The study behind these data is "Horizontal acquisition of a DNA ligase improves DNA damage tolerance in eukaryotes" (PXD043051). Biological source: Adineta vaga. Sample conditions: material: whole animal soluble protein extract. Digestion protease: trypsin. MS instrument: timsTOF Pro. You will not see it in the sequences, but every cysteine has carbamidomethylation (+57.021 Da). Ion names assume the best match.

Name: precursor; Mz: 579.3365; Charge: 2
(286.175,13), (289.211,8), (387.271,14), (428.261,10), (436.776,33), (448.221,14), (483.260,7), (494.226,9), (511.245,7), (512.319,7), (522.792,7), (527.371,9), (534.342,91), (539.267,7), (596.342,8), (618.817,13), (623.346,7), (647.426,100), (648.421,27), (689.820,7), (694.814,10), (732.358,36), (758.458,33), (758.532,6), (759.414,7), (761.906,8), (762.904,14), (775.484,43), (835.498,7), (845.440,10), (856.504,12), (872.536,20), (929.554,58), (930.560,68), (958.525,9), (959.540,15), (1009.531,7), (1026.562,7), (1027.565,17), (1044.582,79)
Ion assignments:
647.426 → y5+
534.342 → y4+
1044.582 → y9+
930.560 → y8+ 13C
929.554 → y8+
775.484 → y6+
436.776 → y7++
758.458 → y6-NH3+
872.536 → y7+
1027.565 → y9-NH3+
387.271 → y3+
428.261 → y7-NH3++
494.226 → b5-NH3+
511.245 → b5+
1026.562 → y9-H2O+
522.792 → y9++
483.260 → a5+
Rank 1: IDGPQLFVLR (0.99)
Molecular formula: C54H88N14O14
Theoretical neutral mass: 1156.6604 Da
Mass error: -1.7 ppm
Matched intensity: 70%
Measured neutral mass: 1156.658 Da
Order taken from the database: V8-R10